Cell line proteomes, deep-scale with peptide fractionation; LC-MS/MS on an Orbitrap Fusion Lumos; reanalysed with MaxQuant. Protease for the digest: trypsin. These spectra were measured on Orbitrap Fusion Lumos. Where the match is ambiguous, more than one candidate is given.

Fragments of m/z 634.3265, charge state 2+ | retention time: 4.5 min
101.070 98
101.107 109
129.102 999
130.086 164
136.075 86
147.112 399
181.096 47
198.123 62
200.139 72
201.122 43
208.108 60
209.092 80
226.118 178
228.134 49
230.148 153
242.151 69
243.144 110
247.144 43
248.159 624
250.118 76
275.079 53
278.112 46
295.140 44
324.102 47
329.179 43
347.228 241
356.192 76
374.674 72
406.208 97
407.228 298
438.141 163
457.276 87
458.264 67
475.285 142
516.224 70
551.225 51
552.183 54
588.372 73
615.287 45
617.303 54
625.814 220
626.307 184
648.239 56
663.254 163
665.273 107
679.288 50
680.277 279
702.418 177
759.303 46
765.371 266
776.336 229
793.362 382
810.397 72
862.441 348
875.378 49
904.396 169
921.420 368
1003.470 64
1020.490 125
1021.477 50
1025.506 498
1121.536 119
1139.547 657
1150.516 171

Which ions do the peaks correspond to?
y1 +K	147.112
y2 +T	248.159
y3 +V	347.228
y4 +Q	475.285
y5 +I	588.372
y6 +N	702.418
y7 +C[Carbamidomethyl]	862.441
y8 +Y	1025.506
y9 +N	1139.547
b2 +KN	243.144
b3 +Y	406.208
b5 +C[Carbamidomethyl]N	680.277
b6 +I	793.362
b7 +Q	921.420
b8 +V	1020.490
b9 +T	1121.536
y1-H2O	129.102
y1-NH3	130.086
y2-H2O	230.148
y4-H2O	457.276
y4-NH3	458.264
b2-NH3	226.118
b5-NH3	663.254
b6-NH3	776.336
b7-NH3	904.396
b8-NH3	1003.470
a1	101.107
a6	765.371
prec-NH3 2+	625.814
internal-NI-CO	200.139
internal-VT	201.122
internal-NI	228.134
internal-IQ	242.151
internal-NY-CO	250.118
internal-C[Carbamidomethyl]N	275.079
internal-NY	278.112
internal-YC[Carbamidomethyl]	324.102
internal-QVT	329.179
internal-NIQ	356.192
internal-NYC[Carbamidomethyl]	438.141
internal-C[Carbamidomethyl]NIQ	516.224
internal-YC[Carbamidomethyl]NI	551.225
internal-NYC[Carbamidomethyl]N	552.183
imm Q	101.070
imm Y	136.075

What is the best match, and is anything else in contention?
KNYC[Carbamidomethyl]NIQVTK
Probability: 99%
Alternative assignments: none

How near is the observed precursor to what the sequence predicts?
Theoretical m/z 634.3268; mass error -0.5 ppm.

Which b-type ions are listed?
b2, b3, b5, b6, b7, b8 and b9.

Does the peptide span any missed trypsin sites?
Missed cleavages: 1; C-terminal to K1.

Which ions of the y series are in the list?
y1, y2, y3, y4, y5, y6, y7, y8 and y9.